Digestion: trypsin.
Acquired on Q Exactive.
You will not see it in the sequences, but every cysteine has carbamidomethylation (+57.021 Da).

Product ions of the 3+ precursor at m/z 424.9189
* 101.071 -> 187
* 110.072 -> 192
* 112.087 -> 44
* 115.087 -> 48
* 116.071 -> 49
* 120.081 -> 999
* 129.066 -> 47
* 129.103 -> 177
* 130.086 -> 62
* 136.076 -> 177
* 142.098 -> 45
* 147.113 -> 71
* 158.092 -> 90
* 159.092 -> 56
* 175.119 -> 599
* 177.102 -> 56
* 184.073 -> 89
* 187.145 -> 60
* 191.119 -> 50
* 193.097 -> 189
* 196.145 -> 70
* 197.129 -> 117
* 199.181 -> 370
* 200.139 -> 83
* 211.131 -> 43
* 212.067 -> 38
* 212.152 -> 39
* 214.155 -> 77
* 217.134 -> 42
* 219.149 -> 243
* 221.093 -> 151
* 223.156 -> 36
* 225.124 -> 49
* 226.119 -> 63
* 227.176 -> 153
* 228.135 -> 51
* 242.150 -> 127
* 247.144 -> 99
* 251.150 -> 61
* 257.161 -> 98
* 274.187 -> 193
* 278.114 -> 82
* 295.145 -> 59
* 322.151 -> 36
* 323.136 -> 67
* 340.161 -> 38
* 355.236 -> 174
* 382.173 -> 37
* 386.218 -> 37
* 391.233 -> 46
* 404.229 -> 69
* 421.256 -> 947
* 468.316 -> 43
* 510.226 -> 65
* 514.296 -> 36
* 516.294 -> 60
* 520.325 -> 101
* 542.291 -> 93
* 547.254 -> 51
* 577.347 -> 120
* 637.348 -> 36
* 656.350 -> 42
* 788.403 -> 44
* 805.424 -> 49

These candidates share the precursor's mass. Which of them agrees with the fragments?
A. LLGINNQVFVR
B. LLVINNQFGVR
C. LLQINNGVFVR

The answer is LLQINNGVFVR, option C. In terms of matched b and y ions, the counts are 6 for A, 3 for B and 10 for C.

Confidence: 0.99
Fragment ions: y1 (175.119) | y2 (274.187) | y3 (421.256) | y3^2 (211.131) | y4 (520.325) | y5 (577.347) | y7 (805.424) | b2 (227.176) | b3 (355.236) | b4 (468.316) | y1-17 (158.092) | y2-17 (257.161) | y3-17 (404.229) | y7-17 (788.403) | a2 (199.181) | int. IN-28 (200.139) | int. LQ-28 (214.155) | int. VF-28 (219.149) | int. IN (228.135) | int. LQ (242.150) | int. VF (247.144) | imm. Q (101.071) | imm. R-17 (112.087) | imm. F (120.081)